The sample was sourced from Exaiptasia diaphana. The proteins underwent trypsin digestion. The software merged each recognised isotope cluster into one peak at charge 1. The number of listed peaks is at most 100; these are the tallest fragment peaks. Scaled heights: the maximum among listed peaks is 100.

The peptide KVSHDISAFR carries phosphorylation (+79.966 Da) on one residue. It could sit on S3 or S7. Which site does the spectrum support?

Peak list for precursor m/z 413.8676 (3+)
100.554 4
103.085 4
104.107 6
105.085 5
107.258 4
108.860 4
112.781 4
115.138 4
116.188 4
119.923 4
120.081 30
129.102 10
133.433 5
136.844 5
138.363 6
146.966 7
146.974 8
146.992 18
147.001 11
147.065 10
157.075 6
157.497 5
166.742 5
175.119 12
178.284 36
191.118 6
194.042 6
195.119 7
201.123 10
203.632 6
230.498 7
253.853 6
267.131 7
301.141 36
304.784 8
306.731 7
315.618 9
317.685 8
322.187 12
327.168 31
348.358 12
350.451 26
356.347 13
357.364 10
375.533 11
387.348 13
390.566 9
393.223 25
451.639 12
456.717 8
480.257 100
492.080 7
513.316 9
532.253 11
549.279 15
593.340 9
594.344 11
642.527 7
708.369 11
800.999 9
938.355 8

Checked against y4 at 480.257, y5 at 593.340 and y6 at 708.369: S3 fits, no fit for S7. Position of the modification: S3. Written out: KVS[Phospho]HDISAFR.

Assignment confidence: 99%
Peak annotations: 120.081 Imm-F | 175.119 y1 | 315.618 b5-17(2+) | 322.187 y2 | 393.223 y3 | 480.257 y4 | 549.279 b5-98 | 593.340 y5 | 708.369 y6